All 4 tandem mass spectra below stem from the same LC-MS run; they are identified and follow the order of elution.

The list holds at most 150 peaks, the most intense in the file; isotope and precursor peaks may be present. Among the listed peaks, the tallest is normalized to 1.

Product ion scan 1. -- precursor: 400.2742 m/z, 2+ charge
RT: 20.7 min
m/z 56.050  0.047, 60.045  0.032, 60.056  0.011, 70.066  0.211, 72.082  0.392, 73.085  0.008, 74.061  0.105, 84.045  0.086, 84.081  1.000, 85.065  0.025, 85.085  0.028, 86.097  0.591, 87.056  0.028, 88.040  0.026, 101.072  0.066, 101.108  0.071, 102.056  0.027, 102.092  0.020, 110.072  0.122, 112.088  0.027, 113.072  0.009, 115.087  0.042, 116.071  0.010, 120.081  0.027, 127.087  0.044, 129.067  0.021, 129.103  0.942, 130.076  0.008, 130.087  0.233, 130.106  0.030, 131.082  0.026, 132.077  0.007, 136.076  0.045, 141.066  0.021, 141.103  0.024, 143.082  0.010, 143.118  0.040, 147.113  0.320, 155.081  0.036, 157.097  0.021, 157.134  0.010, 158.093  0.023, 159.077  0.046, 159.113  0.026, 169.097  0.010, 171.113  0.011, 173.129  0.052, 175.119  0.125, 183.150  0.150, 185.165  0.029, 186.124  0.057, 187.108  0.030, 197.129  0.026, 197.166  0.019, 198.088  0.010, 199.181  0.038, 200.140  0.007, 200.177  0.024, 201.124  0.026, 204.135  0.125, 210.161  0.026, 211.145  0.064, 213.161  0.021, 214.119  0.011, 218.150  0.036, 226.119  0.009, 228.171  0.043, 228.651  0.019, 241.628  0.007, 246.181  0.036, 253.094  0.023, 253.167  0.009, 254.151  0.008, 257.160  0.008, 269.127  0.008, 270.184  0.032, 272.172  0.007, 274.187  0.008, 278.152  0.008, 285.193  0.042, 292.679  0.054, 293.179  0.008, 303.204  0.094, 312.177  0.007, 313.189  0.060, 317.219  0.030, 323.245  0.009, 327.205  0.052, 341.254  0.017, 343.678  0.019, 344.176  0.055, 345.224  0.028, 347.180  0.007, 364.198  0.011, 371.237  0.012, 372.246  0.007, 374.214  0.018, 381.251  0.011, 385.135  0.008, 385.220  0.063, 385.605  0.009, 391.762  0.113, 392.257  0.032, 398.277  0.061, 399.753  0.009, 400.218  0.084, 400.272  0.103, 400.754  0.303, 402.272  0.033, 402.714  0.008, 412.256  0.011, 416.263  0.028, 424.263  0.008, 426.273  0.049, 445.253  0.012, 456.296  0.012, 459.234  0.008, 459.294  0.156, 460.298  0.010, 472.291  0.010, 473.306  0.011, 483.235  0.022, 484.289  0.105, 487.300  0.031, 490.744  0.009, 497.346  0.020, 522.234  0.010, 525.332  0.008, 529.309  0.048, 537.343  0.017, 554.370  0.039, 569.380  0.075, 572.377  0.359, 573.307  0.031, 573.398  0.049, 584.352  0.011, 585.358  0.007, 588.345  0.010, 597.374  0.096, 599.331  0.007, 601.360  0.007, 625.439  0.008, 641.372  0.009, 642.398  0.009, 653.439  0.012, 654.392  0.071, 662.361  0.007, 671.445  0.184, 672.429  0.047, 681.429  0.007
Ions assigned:
* 147.113 = y1
* 246.181 = y2
* 303.204 = y3
* 402.272 = y4
* 459.294 = y5
* 572.377 = y6
* 671.445 = y7
* 228.171 = b2
* 341.254 = b3
* 398.277 = b4
* 497.346 = b5
* 554.370 = b6
* 653.439 = b7
* 129.103 = y1-18
* 130.087 = y1-17
* 285.193 = y3-18
* 210.161 = b2-18
* 211.145 = b2-17
* 323.245 = b3-18
* 381.251 = b4-17
* 537.343 = b6-17
* 101.108 = a1
* 200.177 = a2
* 625.439 = a7
* 391.762 = prec-17^2
* 400.272 = prec^2
* 214.119 = internal GVG
* 270.184 = internal VIG
* 313.189 = internal GVGV
* 327.205 = internal IGVG
* 72.082 = Imm-V
* 84.081 = Imm-K-17
* 86.097 = Imm-L/I
* 73.085 = Imm-V iso1
* 85.085 = Imm-K-17 iso1
* 130.106 = y1-18 iso1
* 460.298 = y5 iso1
Matches:
- KVIGVGVK 99%
Another precursor seems to contribute: IRDVIGK, 2+, precursor 400.75. Ions: y2 204.135, y3 317.219, b3 385.220, b4 484.289, b5 597.374, b6 654.392

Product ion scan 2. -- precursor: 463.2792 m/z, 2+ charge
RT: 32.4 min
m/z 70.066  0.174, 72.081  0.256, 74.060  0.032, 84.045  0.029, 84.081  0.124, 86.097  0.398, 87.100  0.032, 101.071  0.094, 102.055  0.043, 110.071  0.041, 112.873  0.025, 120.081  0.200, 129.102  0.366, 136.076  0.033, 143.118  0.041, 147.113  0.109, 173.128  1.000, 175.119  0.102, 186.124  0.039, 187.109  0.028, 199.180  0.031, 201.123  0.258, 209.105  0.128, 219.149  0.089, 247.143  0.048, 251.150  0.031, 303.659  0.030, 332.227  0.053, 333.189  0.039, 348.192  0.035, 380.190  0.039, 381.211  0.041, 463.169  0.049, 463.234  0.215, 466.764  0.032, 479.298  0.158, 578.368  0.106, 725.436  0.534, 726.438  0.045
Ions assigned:
* 147.113 = y1
* 332.227 = y3
* 479.298 = y4
* 578.368 = y5
* 725.436 = y6
* 201.123 = b2
* 348.192 = b3
* 129.102 = y1-18
* 74.060 = a1
* 173.128 = a2
* 186.124 = internal GK
* 219.149 = internal VF-28
* 247.143 = internal VF
* 72.081 = Imm-V
* 84.081 = Imm-K-17
* 120.081 = Imm-F
* 726.438 = y6 iso1
Matches:
- TVFVFGKK 99%

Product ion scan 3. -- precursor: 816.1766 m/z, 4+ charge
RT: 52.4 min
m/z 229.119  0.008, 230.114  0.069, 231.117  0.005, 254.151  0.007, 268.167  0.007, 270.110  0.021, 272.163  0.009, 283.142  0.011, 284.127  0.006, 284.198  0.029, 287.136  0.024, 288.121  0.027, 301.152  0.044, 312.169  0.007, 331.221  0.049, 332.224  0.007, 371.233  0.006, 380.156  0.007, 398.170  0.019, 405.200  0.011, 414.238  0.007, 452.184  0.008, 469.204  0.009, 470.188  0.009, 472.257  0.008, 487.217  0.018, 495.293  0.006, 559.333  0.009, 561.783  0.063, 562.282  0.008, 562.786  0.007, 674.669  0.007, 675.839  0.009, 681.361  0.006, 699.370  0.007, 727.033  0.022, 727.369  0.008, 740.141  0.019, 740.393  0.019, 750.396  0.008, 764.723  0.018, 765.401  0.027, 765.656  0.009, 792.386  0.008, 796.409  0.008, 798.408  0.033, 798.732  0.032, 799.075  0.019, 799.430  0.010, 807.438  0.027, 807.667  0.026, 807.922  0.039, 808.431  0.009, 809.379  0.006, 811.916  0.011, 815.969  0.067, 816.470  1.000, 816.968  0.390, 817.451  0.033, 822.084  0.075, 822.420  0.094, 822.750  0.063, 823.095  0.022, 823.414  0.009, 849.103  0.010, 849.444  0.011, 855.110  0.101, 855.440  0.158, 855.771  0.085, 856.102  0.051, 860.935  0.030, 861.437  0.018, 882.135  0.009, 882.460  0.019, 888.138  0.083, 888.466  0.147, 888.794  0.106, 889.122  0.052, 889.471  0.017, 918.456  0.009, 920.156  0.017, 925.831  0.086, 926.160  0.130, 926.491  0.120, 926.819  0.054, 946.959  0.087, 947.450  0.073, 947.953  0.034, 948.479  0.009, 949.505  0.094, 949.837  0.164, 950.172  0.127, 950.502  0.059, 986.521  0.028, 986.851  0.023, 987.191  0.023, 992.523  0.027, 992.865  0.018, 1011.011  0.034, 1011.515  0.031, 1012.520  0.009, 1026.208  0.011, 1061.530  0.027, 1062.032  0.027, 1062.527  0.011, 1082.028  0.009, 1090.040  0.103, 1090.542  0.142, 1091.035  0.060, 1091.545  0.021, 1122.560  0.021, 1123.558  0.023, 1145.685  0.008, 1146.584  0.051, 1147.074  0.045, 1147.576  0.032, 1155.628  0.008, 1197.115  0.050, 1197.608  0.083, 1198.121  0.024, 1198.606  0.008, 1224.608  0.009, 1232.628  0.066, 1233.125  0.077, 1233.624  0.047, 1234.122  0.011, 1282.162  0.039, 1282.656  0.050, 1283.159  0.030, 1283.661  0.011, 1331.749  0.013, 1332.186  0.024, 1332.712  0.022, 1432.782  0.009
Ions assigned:
* 312.169 = y4^2
* 405.200 = y6^2
* 1122.560 = y9
* 561.783 = y9^2
* 675.839 = y11^2
* 796.409 = y13^2
* 860.935 = y14^2
* 918.456 = y15^2
* 946.959 = y16^2
* 1011.011 = y17^2
* 1061.530 = y18^2
* 1090.040 = y19^2
* 727.033 = y19^3
* 1146.584 = y20^2
* 764.723 = y20^3
* 1197.115 = y21^2
* 798.408 = y21^3
* 1232.628 = y22^2
* 822.084 = y22^3
* 1282.162 = y23^2
* 855.110 = y23^3
* 888.138 = y24^3
* 925.831 = y25^3
* 949.505 = y26^3
* 288.121 = b3
* 487.217 = b5
* 699.370 = b7
* 287.136 = y2-17
* 270.110 = b3-18
* 398.170 = b4-18
* 469.204 = b5-18
* 470.188 = b5-17
* 681.361 = b7-18
* 811.916 = prec-17^4
* 229.119 = internal ID
* 230.114 = internal TQ
* 254.151 = internal VAT-18
* 272.163 = internal VAT
* 283.142 = internal TQA-18
* 284.198 = internal ALV
* 301.152 = internal TQA
* 371.233 = internal VVAT
* 414.238 = internal TQAL
* 231.117 = internal TQ iso1
* 562.282 = y9^2 iso1
* 562.786 = y9^2 iso2
* 727.369 = y19^3 iso1
* 822.420 = y22^3 iso1
* 822.750 = y22^3 iso2
* 855.440 = y23^3 iso1
* 855.771 = y23^3 iso2
* 856.102 = y23^3 iso3
* 861.437 = y14^2 iso1
* 888.466 = y24^3 iso1
* 888.794 = y24^3 iso2
* 889.122 = y24^3 iso3
* 926.160 = y25^3 iso1
* 926.491 = y25^3 iso2
* 926.819 = y25^3 iso3
* 949.837 = y26^3 iso1
* 950.172 = y26^3 iso2
* 950.502 = y26^3 iso3
* 1011.515 = y17^2 iso1
* 1062.032 = y18^2 iso1
* 1062.527 = y18^2 iso2
* 1090.542 = y19^2 iso1
* 1091.035 = y19^2 iso2
* 1091.545 = y19^2 iso3
* 1123.558 = y9 iso1
* 1197.608 = y21^2 iso1
* 1233.125 = y22^2 iso1
* 1233.624 = y22^2 iso2
* 1234.122 = y22^2 iso3
* 1282.656 = y23^2 iso1
* 1283.159 = y23^2 iso2
* 1283.661 = y23^2 iso3
Matches:
- GETQALVVATLGTKGDEQIIDALEGEYRER 99%

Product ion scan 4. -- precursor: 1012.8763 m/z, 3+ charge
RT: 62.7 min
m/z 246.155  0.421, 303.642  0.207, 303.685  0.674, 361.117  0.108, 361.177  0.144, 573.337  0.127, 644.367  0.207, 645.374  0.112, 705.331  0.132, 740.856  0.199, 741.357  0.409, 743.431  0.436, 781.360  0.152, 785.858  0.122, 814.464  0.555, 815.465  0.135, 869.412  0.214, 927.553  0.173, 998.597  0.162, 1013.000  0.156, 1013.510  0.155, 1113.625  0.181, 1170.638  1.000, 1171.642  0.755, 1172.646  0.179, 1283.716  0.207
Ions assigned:
* 246.155 = y2
* 361.177 = y3
* 573.337 = y5
* 644.367 = y6
* 743.431 = y7
* 814.464 = y8
* 927.553 = y9
* 998.597 = y10
* 1113.625 = y11
* 1170.638 = y12
* 1283.716 = y13
* 361.117 = b3
* 869.412 = b8
* 781.360 = b7-17
* 645.374 = y6 iso1
* 815.465 = y8 iso1
* 1171.642 = y12 iso1
* 1172.646 = y12 iso2
Matches:
- EAC[+57.0215]PLNLAPTASTTAALALGDALAVAVLDAR 90%

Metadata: This sample is of Burkholderia sp. H5.7(2011) origin. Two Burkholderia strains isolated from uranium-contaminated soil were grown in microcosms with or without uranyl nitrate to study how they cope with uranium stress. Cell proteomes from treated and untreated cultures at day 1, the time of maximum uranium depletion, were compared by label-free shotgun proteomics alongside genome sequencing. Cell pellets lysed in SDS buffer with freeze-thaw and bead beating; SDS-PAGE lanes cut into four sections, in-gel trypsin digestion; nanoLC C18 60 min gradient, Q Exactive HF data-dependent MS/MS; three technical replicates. The sample: strain: SRS-46; genome: SAMN08567954; material: cells; treatment: untreated (no uranium); dose: 0 µM uranium; time: 1 day; medium: 4 M medium with 0.04% yeast extract. The digesting enzyme was trypsin.